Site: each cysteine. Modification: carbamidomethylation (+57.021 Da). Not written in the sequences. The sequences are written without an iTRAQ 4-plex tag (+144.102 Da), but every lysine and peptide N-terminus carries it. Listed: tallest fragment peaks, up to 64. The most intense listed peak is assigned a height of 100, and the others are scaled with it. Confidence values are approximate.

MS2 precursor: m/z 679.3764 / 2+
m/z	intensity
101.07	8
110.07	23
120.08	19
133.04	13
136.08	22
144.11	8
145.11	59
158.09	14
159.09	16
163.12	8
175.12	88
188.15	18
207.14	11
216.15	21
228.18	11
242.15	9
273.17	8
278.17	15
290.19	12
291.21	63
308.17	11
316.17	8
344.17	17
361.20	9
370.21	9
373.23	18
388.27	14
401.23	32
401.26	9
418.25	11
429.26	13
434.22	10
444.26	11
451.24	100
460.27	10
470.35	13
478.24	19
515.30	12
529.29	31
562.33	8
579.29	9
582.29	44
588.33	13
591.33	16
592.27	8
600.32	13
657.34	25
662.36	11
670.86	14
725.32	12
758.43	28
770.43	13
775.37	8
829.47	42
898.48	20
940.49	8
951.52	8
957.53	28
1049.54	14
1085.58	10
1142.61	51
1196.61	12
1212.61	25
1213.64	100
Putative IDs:
1) AGQQAGLQVWR: firm, 99%
Elemental formula: C57[13C]3H96N19[15N]O16; Theoretical neutral mass: 1356.7384 Da; Precursor mass error: -0.1 ppm; Share of listed intensity explained: 47%
Ions assigned:
* 101.07 = Q immonium
* 145.11 = whole tag
* 158.09 = y1-NH3+
* 159.09 = W immonium
* 175.12 = y1+
* 188.15 = a1+
* 216.15 = b1+
* 242.15 = int LQ
* 273.17 = b2+
* 344.17 = y2-NH3+
* 361.20 = y2+
* 370.21 = int QAGL
* 373.23 = a3+
* 401.23 = b3+
* 460.27 = y3+
* 529.29 = b4+
* 588.33 = y4+
* 600.32 = b5+
* 657.34 = b6+
* 670.86 = parent-NH3++
* 758.43 = y6+
* 770.43 = b7+
* 829.47 = y7+
* 898.48 = b8+
* 957.53 = y8+
* 1085.58 = y9+
* 1142.61 = y10+

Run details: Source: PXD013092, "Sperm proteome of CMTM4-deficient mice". This sample is of Mus musculus origin. Recorded for this sample: material: sperm; itraq mix: Cmtm4 knockout and wild type. Enzymatic digestion was performed using trypsin. These spectra were measured on Q Exactive.